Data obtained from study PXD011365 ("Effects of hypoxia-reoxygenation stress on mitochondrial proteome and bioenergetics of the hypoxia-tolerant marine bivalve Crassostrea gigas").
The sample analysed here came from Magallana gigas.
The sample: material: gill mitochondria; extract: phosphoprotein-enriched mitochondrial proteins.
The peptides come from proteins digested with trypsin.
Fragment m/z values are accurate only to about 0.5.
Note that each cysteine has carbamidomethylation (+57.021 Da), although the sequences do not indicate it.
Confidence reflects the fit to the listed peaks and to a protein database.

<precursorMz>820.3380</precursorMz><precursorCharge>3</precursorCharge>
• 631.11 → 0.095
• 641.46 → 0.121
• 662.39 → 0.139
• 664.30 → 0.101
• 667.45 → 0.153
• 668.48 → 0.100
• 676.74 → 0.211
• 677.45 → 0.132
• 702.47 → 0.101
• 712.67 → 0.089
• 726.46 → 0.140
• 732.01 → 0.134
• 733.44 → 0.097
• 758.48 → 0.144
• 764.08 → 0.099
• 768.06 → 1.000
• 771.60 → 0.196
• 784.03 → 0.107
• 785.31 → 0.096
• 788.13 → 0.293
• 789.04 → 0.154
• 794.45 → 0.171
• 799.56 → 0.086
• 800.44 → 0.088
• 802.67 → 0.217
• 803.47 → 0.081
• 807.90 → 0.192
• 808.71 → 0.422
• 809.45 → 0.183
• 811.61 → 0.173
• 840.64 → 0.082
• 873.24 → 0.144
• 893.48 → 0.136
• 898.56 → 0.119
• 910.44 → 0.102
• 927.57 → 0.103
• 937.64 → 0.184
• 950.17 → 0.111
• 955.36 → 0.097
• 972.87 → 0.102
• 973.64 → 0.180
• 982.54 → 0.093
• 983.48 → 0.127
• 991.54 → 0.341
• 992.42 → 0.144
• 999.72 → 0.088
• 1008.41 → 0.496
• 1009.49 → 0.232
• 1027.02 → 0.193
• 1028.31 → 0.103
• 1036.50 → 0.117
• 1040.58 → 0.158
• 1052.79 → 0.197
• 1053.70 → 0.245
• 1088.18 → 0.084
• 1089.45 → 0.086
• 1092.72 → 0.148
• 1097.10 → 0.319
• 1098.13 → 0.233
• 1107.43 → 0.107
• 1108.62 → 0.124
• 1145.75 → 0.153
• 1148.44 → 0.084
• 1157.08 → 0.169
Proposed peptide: NADM(ox)SEDMQQDAVDCATTALEK
Conf.: 75%
Not ruled out: NADMSEDM(ox)QQDAVDCATTALEK (prob. 10%)
The fragments leave the site open.
Measured neutral mass: 2457.992 Da
Peaks accounted for, assuming the first:
ion	m/z
y(9)+	1008.41
b(18)-H2O++	991.54
y(9)+ iso1	1009.49
b(12)++	676.74
b(21)++	1157.08
b(20)++	1092.72
b(13)++	726.46
y(6)+	662.39
y(8)+	893.48
b(11)++	641.46
y(16)++	898.56
y(10)+	1107.43
b(14)++	784.03
b(8)+	910.44
b(6)+	664.30
y(7)+	733.44